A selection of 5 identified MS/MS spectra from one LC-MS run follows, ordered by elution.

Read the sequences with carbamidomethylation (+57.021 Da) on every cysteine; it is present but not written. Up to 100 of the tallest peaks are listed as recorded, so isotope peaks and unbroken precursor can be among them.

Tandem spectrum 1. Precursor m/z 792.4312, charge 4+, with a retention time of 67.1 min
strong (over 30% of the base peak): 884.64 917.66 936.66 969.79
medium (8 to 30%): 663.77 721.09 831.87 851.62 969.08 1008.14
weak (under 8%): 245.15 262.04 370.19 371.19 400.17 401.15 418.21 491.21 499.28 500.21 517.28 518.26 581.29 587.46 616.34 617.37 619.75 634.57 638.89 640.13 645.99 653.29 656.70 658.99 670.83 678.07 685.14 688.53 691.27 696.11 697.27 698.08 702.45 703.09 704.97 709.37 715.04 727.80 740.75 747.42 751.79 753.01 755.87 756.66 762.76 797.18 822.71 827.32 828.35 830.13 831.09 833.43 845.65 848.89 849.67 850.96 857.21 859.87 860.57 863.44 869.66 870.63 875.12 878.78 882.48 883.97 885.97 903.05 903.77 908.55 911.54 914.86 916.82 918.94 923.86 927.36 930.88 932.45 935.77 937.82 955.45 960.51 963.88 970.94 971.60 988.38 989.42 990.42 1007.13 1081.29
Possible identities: {"TASAHLKGGAKRVIISAPSKDAPMYVVGVNE": "90%"}
Error: -0.4 ppm
Cleavages seen: 7 of 30
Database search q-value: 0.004
Species: Schizosaccharomyces pombe
Measured neutral mass: 3165.696 Da
Interpreted peaks: {"262.04": "y_2", "517.28": "y_5", "518.26": "y_5 isotope", "697.27": "b_21^3", "721.09": "b_22^3", "831.87": "b_17^2", "851.62": "b_25^3", "884.64": "b_26^3", "917.66": "b_27^3", "936.66": "y_18-18^2 or b_28^3"}

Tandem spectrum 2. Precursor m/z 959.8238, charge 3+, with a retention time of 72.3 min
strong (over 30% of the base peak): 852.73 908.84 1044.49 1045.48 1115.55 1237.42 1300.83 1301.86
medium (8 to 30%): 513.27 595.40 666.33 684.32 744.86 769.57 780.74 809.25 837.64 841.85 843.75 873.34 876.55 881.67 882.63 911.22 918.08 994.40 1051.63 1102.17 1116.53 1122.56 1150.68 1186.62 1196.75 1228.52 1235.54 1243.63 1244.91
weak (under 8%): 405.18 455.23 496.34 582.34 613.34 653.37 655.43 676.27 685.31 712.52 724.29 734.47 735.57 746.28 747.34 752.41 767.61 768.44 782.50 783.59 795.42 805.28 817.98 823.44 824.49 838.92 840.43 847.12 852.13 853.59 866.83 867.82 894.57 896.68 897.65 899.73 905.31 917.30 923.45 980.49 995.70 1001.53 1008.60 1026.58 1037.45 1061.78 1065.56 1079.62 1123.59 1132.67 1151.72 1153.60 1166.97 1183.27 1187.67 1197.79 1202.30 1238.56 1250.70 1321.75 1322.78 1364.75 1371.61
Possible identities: {"KLATVPTGGAASAAPAAAAGGAAPAAEEAAKEE": "99%"}
Error: -0.7 ppm
Cleavages seen: 13 of 32
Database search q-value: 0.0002
Species: Schizosaccharomyces pombe
Measured neutral mass: 2876.450 Da
Interpreted peaks: {"405.18": "y_3", "496.34": "b_5-17", "513.27": "b_5", "676.27": "y_6", "817.98": "b_20^2", "837.64": "b_21-18^2", "841.85": "y_19^2", "876.55": "y_8", "896.68": "b_10", "1044.49": "y_10", "1045.48": "y_10 isotope", "1115.55": "y_11", "1116.53": "y_11 isotope", "1183.27": "y_28^2", "1186.62": "y_12", "1187.67": "y_12 isotope", "1196.75": "b_14", "1197.79": "b_14 isotope", "1237.42": "b_30^2", "1243.63": "y_13", "1300.83": "y_14", "1364.75": "b_16", "1371.61": "y_15"}

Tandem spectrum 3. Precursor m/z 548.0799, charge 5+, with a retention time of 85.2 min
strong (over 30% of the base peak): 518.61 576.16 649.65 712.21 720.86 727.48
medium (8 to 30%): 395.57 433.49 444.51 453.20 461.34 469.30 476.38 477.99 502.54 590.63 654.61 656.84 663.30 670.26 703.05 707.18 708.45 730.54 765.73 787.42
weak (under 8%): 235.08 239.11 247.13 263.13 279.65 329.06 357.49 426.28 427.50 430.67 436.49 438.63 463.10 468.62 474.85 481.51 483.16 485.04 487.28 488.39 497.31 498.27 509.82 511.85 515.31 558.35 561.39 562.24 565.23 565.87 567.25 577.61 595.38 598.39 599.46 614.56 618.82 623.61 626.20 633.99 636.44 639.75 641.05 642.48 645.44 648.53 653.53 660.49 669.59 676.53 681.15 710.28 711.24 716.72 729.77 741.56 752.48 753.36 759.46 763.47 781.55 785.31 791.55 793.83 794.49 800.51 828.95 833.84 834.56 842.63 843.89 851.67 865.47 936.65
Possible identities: {"VRSTNGDTHLGGEDFDVALVRHIVE": "99%"}
Error: +0.2 ppm
Cleavages seen: 11 of 24
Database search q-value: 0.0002
Species: Schizosaccharomyces pombe
Measured neutral mass: 2735.363 Da
Interpreted peaks: {"247.13": "y_2", "433.49": "y_7^2", "497.31": "y_4", "518.61": "y_9^2", "558.35": "b_5", "576.16": "y_10^2", "590.63": "y_16^3", "649.65": "y_11^2", "663.30": "b_13^2", "707.18": "y_12^2", "712.21": "b_7-18 or b_14-17^2", "727.48": "y_20^3", "730.54": "b_7", "752.48": "y_6", "865.47": "y_7"}

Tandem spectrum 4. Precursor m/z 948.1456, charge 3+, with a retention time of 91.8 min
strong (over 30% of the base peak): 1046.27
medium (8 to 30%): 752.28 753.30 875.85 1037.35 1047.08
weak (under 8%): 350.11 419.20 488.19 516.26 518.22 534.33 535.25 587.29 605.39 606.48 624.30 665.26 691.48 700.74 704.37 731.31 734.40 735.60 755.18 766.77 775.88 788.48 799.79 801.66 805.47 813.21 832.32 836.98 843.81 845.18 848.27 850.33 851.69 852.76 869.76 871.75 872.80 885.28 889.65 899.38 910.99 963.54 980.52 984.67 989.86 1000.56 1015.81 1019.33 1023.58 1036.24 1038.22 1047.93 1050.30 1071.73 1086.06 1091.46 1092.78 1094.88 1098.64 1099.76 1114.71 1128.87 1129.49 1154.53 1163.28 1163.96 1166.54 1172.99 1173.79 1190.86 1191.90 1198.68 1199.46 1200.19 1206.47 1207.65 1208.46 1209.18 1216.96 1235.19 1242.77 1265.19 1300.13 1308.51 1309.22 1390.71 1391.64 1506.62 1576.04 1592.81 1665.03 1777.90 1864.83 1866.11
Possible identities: {"LISNASDALDKIRYQSLSDPHALDAE": "98%"}
Error: +0.2 ppm
Cleavages seen: 8 of 25
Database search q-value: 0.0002
Species: Schizosaccharomyces pombe
Measured neutral mass: 2841.415 Da
Interpreted peaks: {"534.33": "y_10^2", "734.40": "y_7-18", "752.28": "y_7", "753.30": "y_7 isotope", "872.80": "y_24^3", "875.85": "b_24^3", "899.38": "b_25^3", "1037.35": "b_19-18^2", "1046.27": "b_19^2", "1071.73": "y_19^2", "1163.28": "b_21^2", "1172.99": "y_21^2", "1308.51": "y_24^2"}

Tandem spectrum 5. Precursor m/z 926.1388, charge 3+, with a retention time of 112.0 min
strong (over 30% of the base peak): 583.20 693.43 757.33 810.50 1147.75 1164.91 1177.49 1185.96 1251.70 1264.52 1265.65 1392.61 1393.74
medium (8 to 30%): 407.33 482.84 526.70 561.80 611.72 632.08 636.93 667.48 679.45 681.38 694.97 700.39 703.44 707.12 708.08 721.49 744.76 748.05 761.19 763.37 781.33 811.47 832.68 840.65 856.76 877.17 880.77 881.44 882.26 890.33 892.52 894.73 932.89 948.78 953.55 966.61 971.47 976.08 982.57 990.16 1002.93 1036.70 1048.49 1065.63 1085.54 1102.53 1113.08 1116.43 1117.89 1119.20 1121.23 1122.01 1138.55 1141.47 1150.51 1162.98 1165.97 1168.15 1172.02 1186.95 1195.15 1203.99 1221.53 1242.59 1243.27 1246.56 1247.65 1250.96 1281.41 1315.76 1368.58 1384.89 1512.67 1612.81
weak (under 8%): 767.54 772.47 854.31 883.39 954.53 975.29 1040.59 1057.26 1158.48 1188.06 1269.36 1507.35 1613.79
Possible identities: {"VSALLGRIPSAVGYQPTLATDMGAMQE": "99%"}
Error: +0.4 ppm
Cleavages seen: 8 of 26
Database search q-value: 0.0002
Species: Schizosaccharomyces pombe
Measured neutral mass: 2775.395 Da
Interpreted peaks: {"583.20": "b_12^2", "679.45": "b_7-18", "748.05": "b_15-18^2", "757.33": "b_15^2", "781.33": "y_7", "810.50": "b_8", "811.47": "b_8 isotope", "882.26": "y_8", "883.39": "y_8 isotope", "966.61": "a_10", "1065.63": "b_11", "1150.51": "y_11-17 or b_23^2", "1185.96": "b_24^2", "1246.56": "y_12-18", "1247.65": "y_12-18 isotope", "1264.52": "y_12", "1392.61": "y_13", "1612.81": "y_15", "1613.79": "y_15 isotope"}

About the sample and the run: Source organism: Schizosaccharomyces pombe OY26. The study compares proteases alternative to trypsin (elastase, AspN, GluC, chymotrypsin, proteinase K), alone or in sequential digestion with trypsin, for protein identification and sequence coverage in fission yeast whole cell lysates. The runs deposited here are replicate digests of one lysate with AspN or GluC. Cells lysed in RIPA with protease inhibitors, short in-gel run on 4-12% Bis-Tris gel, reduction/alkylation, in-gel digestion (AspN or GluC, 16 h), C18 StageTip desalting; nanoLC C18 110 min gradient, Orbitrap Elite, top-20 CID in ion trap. Protein cleavage by Glu-C. Instrument and fragmentation method: LTQ Orbitrap Elite, CID. Expect fragment mass errors of up to 0.5 m/z.